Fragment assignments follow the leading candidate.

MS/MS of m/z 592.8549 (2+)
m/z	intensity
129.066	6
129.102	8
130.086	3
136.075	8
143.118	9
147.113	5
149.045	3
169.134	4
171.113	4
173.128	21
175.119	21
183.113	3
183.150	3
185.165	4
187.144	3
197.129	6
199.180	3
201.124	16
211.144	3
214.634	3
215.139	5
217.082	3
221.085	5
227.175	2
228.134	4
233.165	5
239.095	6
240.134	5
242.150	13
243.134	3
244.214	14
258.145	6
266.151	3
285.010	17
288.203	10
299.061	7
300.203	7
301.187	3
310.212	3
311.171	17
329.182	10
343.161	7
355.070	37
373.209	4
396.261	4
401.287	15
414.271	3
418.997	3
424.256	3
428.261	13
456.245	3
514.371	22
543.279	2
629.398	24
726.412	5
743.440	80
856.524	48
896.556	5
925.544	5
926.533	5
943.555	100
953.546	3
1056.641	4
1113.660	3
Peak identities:
  175.119 y1 +R
  288.203 y2 +I
  401.287 y3 +I
  514.371 y4 +I
  629.398 y5 +D
  743.440 y6 +N
  856.524 y7 +L
  943.555 y8 +S
  1056.641 y9 +L
  1113.660 y10 +G
  129.066 b2 +AG
  242.150 b3 +L
  329.182 b4 +S
  726.412 y6-17
  925.544 y8-18
  926.533 y8-17
  311.171 b4-18
  424.256 b5-18
  301.187 a4
  143.118 int GL-28
  171.113 int GL
  173.128 int LS-28
  183.113 int LS-18
  199.180 int II-28
  201.124 int LS
  227.175 int II
  228.134 int LN
  240.134 int GLS-18
  258.145 int GLS
  343.161 int LND
  456.245 int LNDI
Sequence: AGLSLNDIIIR
Conf.: confident
Runners-up: none in contention
Mods: none
Calculated mass: 1183.6925 Da
Explained intensity: 70%
Backbone bonds with an ion: 10 of 10
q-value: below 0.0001
Residues the ladder does not order: none

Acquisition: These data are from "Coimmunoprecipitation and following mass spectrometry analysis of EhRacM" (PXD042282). The analysed material came from Entamoeba histolytica HM-1:IMSS. Digestion enzyme: trypsin. Data acquired on Orbitrap Fusion Lumos.